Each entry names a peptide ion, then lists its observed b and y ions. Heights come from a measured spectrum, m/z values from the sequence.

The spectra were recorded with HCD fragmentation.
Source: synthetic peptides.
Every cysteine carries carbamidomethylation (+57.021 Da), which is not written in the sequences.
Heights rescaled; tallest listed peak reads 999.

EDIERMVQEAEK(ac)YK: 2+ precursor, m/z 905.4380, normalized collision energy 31
-----
(147.113, 370) y1+
(245.077, 80) b2+
(310.176, 779) y2+
(480.282, 519) y3+
(501.240, 30) b8++
(565.761, 170) b9++
(601.280, 30) b10++
(609.324, 180) y4+
(643.305, 100) b5+
(662.340, 160) y10++
(680.361, 240) y5+
(726.861, 70) y11++
(750.854, 40) b12++
(774.345, 80) b6+
(783.403, 999) y12++
(809.404, 130) y6+
(840.917, 190) y13++
(873.413, 230) b7+
(937.463, 110) y7+
(1001.472, 270) b8+
(1036.531, 90) y8+
(1130.515, 420) b9+
(1167.571, 100) y9+
(1201.552, 290) b10+
(1330.594, 849) b11+
(1500.700, 529) b12+
(1663.763, 180) b13+
-----

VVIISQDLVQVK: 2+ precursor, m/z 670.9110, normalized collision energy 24
-----
(147.113, 110) y1+
(199.144, 569) b2+
(246.181, 70) y2+
(312.228, 549) b3+
(374.240, 130) y3+
(425.312, 140) b4+
(458.759, 20) y8++
(473.308, 90) y4+
(512.344, 50) b5+
(515.301, 50) y9++
(571.843, 350) y10++
(586.392, 40) y5+
(621.377, 30) y11++
(640.403, 20) b6+
(701.419, 140) y6+
(755.430, 40) b7+
(829.478, 180) y7+
(868.514, 50) b8+
(916.510, 999) y8+
(967.582, 40) b9+
(1029.594, 639) y9+
(1095.641, 20) b10+
(1142.678, 509) y10+
(1194.709, 40) b11+
(1241.746, 10) y11+
-----

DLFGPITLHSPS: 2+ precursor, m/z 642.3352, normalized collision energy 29
-----
(106.050, 30) y1+
(203.103, 410) y2+
(229.118, 999) b2+
(290.135, 140) y3+
(376.187, 300) b3+
(426.235, 979) y8++
(427.194, 300) y4+
(433.208, 250) b4+
(454.745, 320) y9++
(528.280, 579) y10++
(530.261, 30) b5+
(540.278, 160) y5+
(541.287, 20) b10++
(584.822, 20) y11++
(589.814, 20) b11++
(641.325, 410) y6+
(643.345, 20) b6+
(744.393, 30) b7+
(754.409, 90) y7+
(851.462, 639) y8+
(908.484, 979) y9+
(994.536, 30) b9+
(1055.552, 330) y10+
(1081.568, 70) b10+
(1178.620, 10) b11+
-----

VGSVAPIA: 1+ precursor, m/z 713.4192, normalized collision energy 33
-----
(157.097, 20) b2+
(203.139, 90) y2+
(244.129, 160) b3+
(300.192, 999) y3+
(343.198, 40) b4+
(371.229, 200) y4+
(414.235, 80) b5+
(511.287, 50) b6+
(624.372, 20) b7+
-----

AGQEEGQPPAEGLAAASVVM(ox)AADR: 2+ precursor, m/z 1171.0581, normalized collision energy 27
-----
(175.119, 40) y1+
(257.124, 40) b3+
(290.146, 20) y2+
(361.183, 30) y3+
(386.167, 60) b4+
(432.220, 50) y4+
(515.210, 90) b5+
(572.231, 60) b6+
(579.255, 70) y5+
(678.324, 90) y6+
(700.290, 410) b7+
(777.392, 40) y7+
(797.342, 50) b8+
(821.417, 999) y17++
(864.424, 90) y8+
(885.446, 10) y18++
(894.395, 20) b9+
(913.957, 20) y19++
(935.461, 100) y9+
(965.432, 40) b10+
(978.478, 20) y20++
(1006.499, 100) y10+
(1043.000, 10) y21++
(1077.536, 100) y11+
(1094.475, 70) b11+
(1107.029, 10) y22++
(1190.620, 20) y12+
(1247.641, 140) y13+
(1264.580, 40) b13+
(1335.618, 40) b14+
(1376.684, 60) y14+
(1406.655, 30) b15+
(1447.721, 20) y15+
(1477.692, 30) b16+
(1544.774, 80) y16+
(1641.827, 859) y17+
(1663.792, 20) b18+
(1762.861, 10) b19+
(1769.885, 10) y18+
(1826.906, 40) y19+
-----

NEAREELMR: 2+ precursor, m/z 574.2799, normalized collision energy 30
-----
(175.119, 390) y1+
(244.093, 170) b2+
(419.243, 100) y3+
(452.737, 999) y7++
(471.231, 40) b4+
(517.258, 40) y8++
(548.286, 90) y4+
(600.274, 40) b5+
(677.329, 70) y5+
(729.316, 120) b6+
(842.400, 130) b7+
(973.441, 180) b8+
-----

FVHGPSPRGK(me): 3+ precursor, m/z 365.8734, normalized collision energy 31
-----
(161.128, 22) y1+
(218.150, 43) y2+
(236.156, 33) y4++
(247.144, 33) b2+
(279.672, 33) y5++
(328.198, 196) y6++
(356.709, 999) y7++
(384.203, 65) b3+
(425.238, 543) y8++
(471.304, 185) y4+
(474.772, 33) y9++
(558.336, 228) y5+
(655.389, 391) y6+
(712.410, 630) y7+
-----